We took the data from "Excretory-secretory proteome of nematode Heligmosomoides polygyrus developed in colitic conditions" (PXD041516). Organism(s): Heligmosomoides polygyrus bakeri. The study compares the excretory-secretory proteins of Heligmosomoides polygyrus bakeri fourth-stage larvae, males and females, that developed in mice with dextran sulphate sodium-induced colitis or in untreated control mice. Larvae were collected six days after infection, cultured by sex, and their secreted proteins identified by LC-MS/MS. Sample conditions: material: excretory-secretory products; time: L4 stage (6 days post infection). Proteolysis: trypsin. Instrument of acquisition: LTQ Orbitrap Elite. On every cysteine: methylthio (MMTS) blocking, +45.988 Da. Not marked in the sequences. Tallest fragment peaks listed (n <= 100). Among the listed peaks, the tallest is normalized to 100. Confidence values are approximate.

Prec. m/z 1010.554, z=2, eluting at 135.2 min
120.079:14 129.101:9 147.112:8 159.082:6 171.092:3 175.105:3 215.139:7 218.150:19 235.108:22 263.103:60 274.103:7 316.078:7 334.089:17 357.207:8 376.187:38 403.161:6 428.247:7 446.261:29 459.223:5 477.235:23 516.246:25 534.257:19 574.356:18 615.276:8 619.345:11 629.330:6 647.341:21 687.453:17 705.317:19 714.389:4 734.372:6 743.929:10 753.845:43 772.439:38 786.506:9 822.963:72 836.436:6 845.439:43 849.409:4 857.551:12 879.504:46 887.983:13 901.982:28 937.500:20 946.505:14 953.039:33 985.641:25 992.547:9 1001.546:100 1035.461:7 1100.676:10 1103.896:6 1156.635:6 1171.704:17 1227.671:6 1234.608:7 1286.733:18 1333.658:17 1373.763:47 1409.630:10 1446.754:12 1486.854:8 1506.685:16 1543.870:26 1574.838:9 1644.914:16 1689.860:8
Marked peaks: imm(F) 120.079; y1-H2O 129.101; y1 147.112; int(LT) 215.139; y2 218.150; a2 235.108; b2 263.103; int(SDA) 274.103; b3 376.187; y4-H2O 428.247; y4 446.261; b4-H2O 459.223; b4 477.235; b5-H2O 516.246; b5 534.257; y5 574.356; a6 619.345; b6-H2O 629.330; b6 647.341; b7 734.372; y14++ 743.929; y15++ 772.439; y7 786.506; y16++ 822.963; b16-H2O++ 836.436; b16++ 845.439; y8 857.551; y17++ 879.504; b17++ 901.982; b18++ 937.500; y18++ 953.039; y9 985.641; precursor-H2O++ 1001.546; b10 1035.461; y10 1100.676; y11 1171.704; y12 1286.733; b13 1333.658; y13 1373.763; b14 1446.754; y14 1486.854; y15 1543.870; b15 1574.838; y16 1644.914; b16 1689.860
Top candidate: DFLTGLSDADKAVLKDIAK (prob. 99%)
PTMs: none | Bonds covered: 18 of 18 | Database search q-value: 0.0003 | Protein match: Fatty-acid and retinol-binding protein 1 (HPBE_LOCUS23575, A0A183GLK6) | Residues: 40-58 | Protein's organism: Heligmosomoides polygyrus | Precursor neutral mass: 2019.093 Da